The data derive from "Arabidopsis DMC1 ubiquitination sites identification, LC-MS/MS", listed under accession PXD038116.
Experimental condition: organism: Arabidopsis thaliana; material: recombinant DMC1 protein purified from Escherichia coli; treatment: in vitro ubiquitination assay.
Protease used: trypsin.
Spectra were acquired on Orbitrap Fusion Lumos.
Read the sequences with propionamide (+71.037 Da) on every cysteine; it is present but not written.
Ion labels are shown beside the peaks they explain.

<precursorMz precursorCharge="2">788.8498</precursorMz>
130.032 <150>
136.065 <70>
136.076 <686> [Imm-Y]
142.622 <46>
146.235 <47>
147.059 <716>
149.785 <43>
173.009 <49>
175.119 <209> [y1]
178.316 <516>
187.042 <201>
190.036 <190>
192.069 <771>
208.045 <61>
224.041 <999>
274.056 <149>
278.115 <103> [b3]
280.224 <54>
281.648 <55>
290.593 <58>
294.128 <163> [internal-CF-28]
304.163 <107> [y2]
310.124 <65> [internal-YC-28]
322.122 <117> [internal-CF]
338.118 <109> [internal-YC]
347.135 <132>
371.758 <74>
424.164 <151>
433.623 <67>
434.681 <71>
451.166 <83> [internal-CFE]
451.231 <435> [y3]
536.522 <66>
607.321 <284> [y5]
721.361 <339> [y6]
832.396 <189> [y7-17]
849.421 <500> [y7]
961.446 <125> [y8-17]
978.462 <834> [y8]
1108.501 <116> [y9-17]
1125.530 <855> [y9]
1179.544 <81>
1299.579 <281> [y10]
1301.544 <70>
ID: GGYCFEQNGVFER
Confidence: confident, 99%
Modifications: only the fixed ones
Formula: C69H97N19O22S
Monoisotopic mass: 1575.6776 Da
Mass error: +4.7 ppm
Intensity explained: 53%
Bond coverage: 9 of 12
Observed mass: 1575.685 Da